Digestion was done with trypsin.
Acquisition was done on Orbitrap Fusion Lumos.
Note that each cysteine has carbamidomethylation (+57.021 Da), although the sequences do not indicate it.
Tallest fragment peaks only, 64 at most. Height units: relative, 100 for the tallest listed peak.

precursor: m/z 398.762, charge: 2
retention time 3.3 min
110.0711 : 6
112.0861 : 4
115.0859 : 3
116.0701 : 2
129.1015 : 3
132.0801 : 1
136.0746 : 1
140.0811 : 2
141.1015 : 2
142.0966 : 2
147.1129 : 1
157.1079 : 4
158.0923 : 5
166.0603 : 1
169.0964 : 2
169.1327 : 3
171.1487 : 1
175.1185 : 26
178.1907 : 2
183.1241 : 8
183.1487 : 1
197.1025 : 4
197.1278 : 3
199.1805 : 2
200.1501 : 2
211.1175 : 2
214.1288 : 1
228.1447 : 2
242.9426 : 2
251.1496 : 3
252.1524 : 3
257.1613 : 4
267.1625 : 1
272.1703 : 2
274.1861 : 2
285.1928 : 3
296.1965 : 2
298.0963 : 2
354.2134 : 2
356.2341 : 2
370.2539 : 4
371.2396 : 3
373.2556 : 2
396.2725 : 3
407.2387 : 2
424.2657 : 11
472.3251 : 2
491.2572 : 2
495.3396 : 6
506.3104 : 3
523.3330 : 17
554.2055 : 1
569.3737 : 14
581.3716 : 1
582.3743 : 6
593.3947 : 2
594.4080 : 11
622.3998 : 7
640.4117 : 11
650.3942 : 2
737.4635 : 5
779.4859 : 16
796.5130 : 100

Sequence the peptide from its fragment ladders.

The precursor at m/z 398.762 with charge 2+ has a neutral mass of 795.509 Da.

Here is the y series, read from the C-terminus and starting from water plus a proton (19.018):
y1 175.1185: +156.1007 = R
y2 274.1861: +99.0676 = V
y3 373.2556: +99.0695 = V
y4 472.3251: +99.0695 = V
y5 569.3737: +97.0486 = P
y6 640.4117: +71.0380 = A
Difference between MH+ and the last y ion: 156.11 = R

Reading the b ions from the N-terminus, with a proton (1.007) as the start:
b2 228.1447: +227.1374 = tentatively A + R, or L/I + N, or Q + V, order unknown
b4 424.2657: +196.1210 = tentatively P + V, order unknown
b5 523.3330: +99.0673 = V
b6 622.3998: +99.0668 = V
Last b ion to MH+ minus water: 156.11 = R

The peptide RAPVVVR is the match, with a theoretical mass of 795.508 Da.

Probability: 0.99
What each peak is:
y1 175.1185
y2 274.1861
y3 373.2556
y4 472.3251
y5 569.3737
y5++ 285.1928
y6 640.4117
b2 228.1447
b4 424.2657
b5 523.3330
b6 622.3998
y1-H2O 157.1079
y1-NH3 158.0923
y2-NH3 257.1613
b2-NH3 211.1175
b4-NH3 407.2387
b5-NH3 506.3104
a2 200.1501
a4 396.2725
a5 495.3396
a6 594.4080
prec 796.5130
int PVV 296.1965
imm(R-NH3) 112.0861